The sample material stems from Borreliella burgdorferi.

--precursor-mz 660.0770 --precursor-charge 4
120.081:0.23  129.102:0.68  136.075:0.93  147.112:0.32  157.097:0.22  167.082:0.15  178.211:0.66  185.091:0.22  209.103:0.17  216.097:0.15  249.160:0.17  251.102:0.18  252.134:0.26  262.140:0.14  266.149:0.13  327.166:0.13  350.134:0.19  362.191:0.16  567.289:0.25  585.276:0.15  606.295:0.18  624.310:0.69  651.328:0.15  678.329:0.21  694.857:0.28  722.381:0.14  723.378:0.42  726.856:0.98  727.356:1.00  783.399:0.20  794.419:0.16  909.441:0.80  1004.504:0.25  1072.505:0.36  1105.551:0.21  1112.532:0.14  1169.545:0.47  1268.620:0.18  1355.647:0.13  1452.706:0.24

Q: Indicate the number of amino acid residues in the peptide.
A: The peptide has 25 residues.

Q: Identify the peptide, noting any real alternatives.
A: AHASTVGVADYLPSVGGFLM(+15.99)EKEDK
ID confidence: very high

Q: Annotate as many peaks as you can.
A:
120.081: imm F
129.102: y1-H2O
136.075: imm Y
147.112: y1
157.097: VG internal
167.082: PS-H2O internal
185.091: PS internal
209.103: b2
262.140: y2
350.134: ADY internal
362.191: b8²⁺
567.289: b6
585.276: y10²⁺
606.295: b7-H2O
624.310: b7
678.329: y12²⁺
694.857: y13-CH4SO²⁺
723.378: b8
726.856: y13²⁺
727.356: y13²⁺ iso1
783.399: y14²⁺
794.419: b9
909.441: b10
1072.505: b11
1105.551: y10-CH4SO
1112.532: y9
1169.545: y10
1268.620: y11
1355.647: y12
1452.706: y13

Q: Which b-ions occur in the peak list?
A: b2, b6, b7, b8, b9, b10 and b11.

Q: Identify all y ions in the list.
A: y1, y2, y9, y10, y11, y12, y13 and y14.

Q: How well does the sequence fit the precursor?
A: The m/z calculates to 660.0771, so the error is -0.1 ppm.